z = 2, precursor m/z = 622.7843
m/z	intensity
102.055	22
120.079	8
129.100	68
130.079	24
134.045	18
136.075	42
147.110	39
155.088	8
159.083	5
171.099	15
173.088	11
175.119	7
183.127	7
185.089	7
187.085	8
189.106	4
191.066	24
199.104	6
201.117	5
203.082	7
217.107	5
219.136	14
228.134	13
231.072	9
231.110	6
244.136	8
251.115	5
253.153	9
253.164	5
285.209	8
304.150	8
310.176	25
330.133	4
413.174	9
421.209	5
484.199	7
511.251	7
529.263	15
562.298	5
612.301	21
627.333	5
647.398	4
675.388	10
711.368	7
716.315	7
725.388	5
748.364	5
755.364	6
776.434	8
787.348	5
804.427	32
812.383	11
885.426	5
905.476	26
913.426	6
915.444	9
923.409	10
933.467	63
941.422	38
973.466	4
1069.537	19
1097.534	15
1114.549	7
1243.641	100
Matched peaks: y1 +D at 134.045; y2 +G at 191.066; y3 +L at 304.150; y7 at 716.315; y8 +A at 787.348; y9 +K at 915.444; b3 +DDV at 330.133; b5 +KA at 529.263; b7 +PE at 755.364; b8 +G at 812.383; b9 +E at 941.422; b5-H2O at 511.251; b9-H2O at 923.409; a9 at 913.426; immonium E at 102.055
Possible peptides:
#1 DDVKAPEGELGD 99%
Formula: C51H81N13O23 | Theoretical neutral mass: 1243.5568 Da | Precursor error: -2.2 ppm | Explained intensity: 20% | Cleavages seen: 8 of 11 | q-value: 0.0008 | Precursor neutral mass: 1243.554 Da | Cleavage: one end was not made by the enzyme | Order taken from the database: D1-V3, P6-E7

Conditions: The peptides result from digestion with trypsin.